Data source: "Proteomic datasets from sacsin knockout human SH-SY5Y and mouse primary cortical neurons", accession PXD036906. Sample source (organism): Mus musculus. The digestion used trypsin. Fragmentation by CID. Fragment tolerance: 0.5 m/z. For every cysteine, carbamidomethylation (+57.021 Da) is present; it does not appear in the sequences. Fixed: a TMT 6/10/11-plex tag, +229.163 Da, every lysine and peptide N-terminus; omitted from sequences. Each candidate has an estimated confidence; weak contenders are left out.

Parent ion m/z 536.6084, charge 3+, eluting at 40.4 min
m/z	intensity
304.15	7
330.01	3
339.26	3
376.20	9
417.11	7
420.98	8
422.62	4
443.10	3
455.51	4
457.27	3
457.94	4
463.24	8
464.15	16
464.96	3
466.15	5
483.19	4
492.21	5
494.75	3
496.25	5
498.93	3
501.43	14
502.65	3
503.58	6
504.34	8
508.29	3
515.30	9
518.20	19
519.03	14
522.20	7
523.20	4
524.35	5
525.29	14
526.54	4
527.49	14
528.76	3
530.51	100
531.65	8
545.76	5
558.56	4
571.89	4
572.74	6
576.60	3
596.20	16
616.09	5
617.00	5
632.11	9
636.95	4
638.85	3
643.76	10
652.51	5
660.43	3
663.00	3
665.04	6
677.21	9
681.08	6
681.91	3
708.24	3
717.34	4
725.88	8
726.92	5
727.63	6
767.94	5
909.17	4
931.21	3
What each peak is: 304.15 y2, 417.11 y3, 518.20 y4, 466.15 y7^2+, 501.43 y8^2+, 677.21 b5, 420.98 b6^2+, 464.15 b7^2+, 596.20 b9^2+, 643.76 b10-H2O^2+, 530.51 parent-H2O^3+
Best match: TTSSAYSYTLER
Match probability: 99%
Modifications: only the fixed ones | Formula: C67[13C]4H111N16[15N]O25 | Error: -0.5 ppm | Intensity explained: 43% | Bonds covered: 7 of 11 | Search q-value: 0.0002 | From protein: Pyruvate dehydrogenase phosphatase regulatory subunit, mitochondrial (Pdpr, Q7TSQ8) | Measured neutral mass: 1606.803 Da | Stretches of unproven order: T1-S4, E11-R12